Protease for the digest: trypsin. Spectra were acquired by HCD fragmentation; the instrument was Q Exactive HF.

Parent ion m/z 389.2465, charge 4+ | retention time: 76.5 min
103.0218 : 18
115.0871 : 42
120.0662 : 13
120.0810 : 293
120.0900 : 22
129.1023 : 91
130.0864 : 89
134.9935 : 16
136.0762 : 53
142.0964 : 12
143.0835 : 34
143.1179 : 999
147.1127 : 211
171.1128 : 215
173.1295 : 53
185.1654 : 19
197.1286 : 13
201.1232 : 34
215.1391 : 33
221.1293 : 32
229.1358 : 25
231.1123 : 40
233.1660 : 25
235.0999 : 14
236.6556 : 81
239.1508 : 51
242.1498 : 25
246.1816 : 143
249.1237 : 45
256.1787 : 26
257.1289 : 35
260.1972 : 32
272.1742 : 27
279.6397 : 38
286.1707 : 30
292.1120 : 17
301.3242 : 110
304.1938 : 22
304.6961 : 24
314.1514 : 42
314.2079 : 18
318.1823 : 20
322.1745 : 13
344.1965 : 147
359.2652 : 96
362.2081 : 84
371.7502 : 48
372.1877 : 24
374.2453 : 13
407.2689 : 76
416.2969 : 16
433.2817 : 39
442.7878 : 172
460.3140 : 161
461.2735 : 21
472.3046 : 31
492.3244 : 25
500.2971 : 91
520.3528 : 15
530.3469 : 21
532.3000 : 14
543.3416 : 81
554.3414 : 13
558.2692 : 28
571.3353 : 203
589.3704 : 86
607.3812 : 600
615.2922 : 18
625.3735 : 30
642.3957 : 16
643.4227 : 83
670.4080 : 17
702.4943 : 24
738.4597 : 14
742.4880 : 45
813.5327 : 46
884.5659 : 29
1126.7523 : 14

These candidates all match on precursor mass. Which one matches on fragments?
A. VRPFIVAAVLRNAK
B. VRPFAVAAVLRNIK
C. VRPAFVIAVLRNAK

Candidate B. Matched b and y fragment ions: 3 for A, 17 for B and 8 for C.

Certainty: near certain, 99%
Fragment annotation:
mz,ion
147.1127,y1
260.1972,y2
374.2453,y3
530.3469,y4
643.4227,y5
742.4880,y6
371.7502,y6^2
813.5327,y7
407.2689,y7^2
884.5659,y8
442.7878,y8^2
492.3244,y9^2
256.1787,b2
500.2971,b4
571.3353,b5
286.1707,b5^2
670.4080,b6
129.1023,y1-H2O
130.0864,y1-NH3
239.1508,b2-NH3
120.0810,b2-NH3^2
472.3046,a4
543.3416,a5
242.1498,int AVA
318.1823,int FAV